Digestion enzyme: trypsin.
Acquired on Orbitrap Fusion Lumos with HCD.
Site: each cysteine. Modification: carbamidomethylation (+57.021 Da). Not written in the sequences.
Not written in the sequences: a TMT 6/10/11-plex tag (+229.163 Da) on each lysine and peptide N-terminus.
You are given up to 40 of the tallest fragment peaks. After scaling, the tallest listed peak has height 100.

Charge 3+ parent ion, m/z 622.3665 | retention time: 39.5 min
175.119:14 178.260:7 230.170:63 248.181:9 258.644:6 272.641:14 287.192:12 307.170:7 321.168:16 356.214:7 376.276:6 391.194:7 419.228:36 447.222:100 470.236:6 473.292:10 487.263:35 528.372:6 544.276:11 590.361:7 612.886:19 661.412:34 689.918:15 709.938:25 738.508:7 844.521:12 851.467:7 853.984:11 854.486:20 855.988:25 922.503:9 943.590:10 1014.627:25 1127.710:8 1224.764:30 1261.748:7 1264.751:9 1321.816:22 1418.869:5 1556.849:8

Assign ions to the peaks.
175.12 is y(1) +R; 487.26 is y(5); 844.52 is y(6) +K; 943.59 is y(7) +V; 1014.63 is y(8) +A; 1127.71 is y(9) +I; 1224.76 is y(10) +P; 612.89 is y(10)²⁺; 1321.82 is y(11) +P; 661.41 is y(11)²⁺; 1418.87 is y(12) +P; 709.94 is y(12)²⁺; 287.19 is b(1) +G; 447.22 is b(2) +C; 544.28 is b(3) +P; 851.47 is b(6) +PPI; 922.50 is b(7) +A; 689.92 is b(9)²⁺ +VK; 470.24 is y(5)-NH3; 419.23 is a(2); 528.37 is AVK internal; 738.51 is PIAVK internal; 230.17 is intact tag

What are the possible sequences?
- GCPPPIAVKPASGR, probability 99%

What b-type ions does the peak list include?
b1, b2, b3, b6, b7 and b9.